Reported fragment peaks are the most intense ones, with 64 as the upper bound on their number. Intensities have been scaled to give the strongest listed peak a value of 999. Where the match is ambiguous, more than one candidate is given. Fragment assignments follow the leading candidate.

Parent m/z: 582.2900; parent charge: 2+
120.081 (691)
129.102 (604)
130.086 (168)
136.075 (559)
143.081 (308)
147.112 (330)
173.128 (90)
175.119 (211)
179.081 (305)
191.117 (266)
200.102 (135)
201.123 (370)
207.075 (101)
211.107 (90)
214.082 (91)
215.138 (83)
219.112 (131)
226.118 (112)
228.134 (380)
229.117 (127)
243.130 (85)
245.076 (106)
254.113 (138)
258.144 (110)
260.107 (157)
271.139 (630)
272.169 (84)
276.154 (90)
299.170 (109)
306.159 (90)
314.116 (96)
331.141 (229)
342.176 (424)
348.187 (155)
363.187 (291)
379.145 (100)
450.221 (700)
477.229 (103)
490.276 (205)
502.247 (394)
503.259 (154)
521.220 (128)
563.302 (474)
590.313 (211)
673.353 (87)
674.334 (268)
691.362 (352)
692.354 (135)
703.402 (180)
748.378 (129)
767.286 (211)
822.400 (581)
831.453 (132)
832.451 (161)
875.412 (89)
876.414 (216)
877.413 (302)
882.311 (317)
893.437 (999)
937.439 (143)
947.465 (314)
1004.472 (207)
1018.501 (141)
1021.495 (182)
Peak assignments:
m/z 147.112: y1
m/z 276.154: y2
m/z 363.187: y3
m/z 450.221: y4
m/z 563.302: y5
m/z 691.362: y6
m/z 822.400: y7
m/z 893.437: y8
m/z 1021.495: y9
m/z 143.081: b1
m/z 271.139: b2
m/z 342.176: b3
m/z 129.102: y1-H2O
m/z 130.086: y1-NH3
m/z 258.144: y2-H2O
m/z 673.353: y6-H2O
m/z 674.334: y6-NH3
m/z 876.414: y8-NH3
m/z 1004.472: y9-NH3
m/z 502.247: y9-H2O++
m/z 254.113: b2-NH3
m/z 173.128: internal IS-CO
m/z 200.102: internal QA
m/z 201.123: internal IS
m/z 260.107: internal MQ
m/z 331.141: internal QAM
Putative peptide: [Carbamyl]-VQAMQISSEK (99%)
PTMs: carbamylation on the N-terminus
Elemental formula: C47H82N14O18S
Calculated mass: 1162.5652 Da
Precursor error: +0.2 ppm
Share of listed intensity explained: 55%
Bond coverage: 9 of 9
Source protein: Protein CDV3 homolog (CDV3, Q9UKY7)
Protein positions: 100-109
Looks chimeric with: FADEILESNK, 2+, precursor 583.29. Ions: b2 219.112, y3 348.187, y4 477.229, y5 590.313, y8 947.465, y9 1018.501

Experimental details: Derived from Homo sapiens. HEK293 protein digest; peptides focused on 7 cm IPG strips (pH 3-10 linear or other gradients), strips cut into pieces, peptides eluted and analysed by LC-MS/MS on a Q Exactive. Experimental condition: run type: fraction series; strain: HEK293; material: cells; dose: 250 µg peptide; fraction: 02. The digesting enzyme was trypsin. The fragments were produced by HCD.